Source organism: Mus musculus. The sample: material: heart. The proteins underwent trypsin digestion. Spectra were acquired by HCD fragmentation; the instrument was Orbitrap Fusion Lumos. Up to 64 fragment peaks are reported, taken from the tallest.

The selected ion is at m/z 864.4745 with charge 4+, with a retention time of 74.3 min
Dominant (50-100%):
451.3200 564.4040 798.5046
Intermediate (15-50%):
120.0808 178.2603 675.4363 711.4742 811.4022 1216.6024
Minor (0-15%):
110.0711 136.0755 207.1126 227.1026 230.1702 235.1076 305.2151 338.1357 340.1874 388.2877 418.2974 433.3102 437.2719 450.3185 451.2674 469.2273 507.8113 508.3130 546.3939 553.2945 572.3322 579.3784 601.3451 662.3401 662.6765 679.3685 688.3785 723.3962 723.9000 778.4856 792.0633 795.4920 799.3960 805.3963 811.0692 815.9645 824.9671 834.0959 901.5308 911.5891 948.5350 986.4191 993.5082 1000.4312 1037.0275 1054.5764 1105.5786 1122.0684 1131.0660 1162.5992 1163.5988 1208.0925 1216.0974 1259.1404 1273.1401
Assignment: [+304.2071]-KIEPELEGSSAVTSHDSSTNGLISFIK[+304.2071] [good, 95%]
Modifications: a TMTpro tag on the N-terminus and a TMTpro tag on K27; Calculated mass: 3453.8488 Da; Share of listed intensity explained: 60%; Cleavages seen: 15 of 26; Neutral mass: 3453.869 Da; Stretches of unproven order: P4-E5, G8-A11, V12-D16, S17-N20
Ion assignments: 451.3200 -> y1 | 798.5046 -> y4 | 564.4040 -> y2 | 675.4363 -> b3 | 711.4742 -> y3 | 120.0808 -> imm. F | 911.5891 -> y5 | 227.1026 -> internal EP | 572.3322 -> b7^2 | 305.2151 -> whole tag | 433.3102 -> b1 | 1216.0974 -> b21^2 | 207.1126 -> internal SF-CO | 507.8113 -> b6^2 | 451.2674 -> b5^2 | 546.3939 -> b2 | 340.1874 -> internal IEP | 811.0692 -> b21^3 | 662.6765 -> b16^3 M+1 | 235.1076 -> internal SF | 110.0711 -> imm. H | 792.0633 -> b20^3 | 901.5308 -> b5 | 679.3685 -> b10-NH3^2 | 723.9000 -> b11^2 M+1 | 723.3962 -> b11^2 | 469.2273 -> internal IEPE | 662.3401 -> b16^3